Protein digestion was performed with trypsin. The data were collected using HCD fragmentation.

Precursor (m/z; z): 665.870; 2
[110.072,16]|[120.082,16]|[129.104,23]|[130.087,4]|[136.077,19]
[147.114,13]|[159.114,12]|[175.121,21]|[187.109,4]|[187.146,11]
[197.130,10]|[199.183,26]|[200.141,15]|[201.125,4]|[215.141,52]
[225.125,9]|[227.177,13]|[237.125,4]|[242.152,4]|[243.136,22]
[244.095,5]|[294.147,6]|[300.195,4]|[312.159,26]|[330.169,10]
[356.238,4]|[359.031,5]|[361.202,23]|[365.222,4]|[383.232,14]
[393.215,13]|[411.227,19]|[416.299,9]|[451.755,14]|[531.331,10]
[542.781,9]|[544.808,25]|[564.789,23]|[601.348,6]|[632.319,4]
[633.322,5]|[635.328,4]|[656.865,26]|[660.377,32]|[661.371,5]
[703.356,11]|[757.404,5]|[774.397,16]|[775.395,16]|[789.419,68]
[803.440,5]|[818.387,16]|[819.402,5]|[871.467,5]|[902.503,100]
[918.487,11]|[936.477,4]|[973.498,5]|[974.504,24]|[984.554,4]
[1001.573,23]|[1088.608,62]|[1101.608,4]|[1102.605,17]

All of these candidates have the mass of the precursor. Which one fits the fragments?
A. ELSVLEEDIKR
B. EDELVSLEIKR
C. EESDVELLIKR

A.

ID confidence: 0.99
Fragment ions:
159.114: int. SV-CO
175.121: y1
187.109: int. SV
201.125: int. LS
215.141: a2
225.125: b2-H2O
243.136: b2
300.195: int. LSV
312.159: b3-H2O
330.169: b3
411.227: b4-H2O
416.299: y3
451.755: y7^2+
531.331: y4
544.808: y9^2+
601.348: y10^2+
656.865: precursor-H2O^2+
660.377: y5
789.419: y6
902.503: y7
984.554: y8-NH3
1001.573: y8
1088.608: y9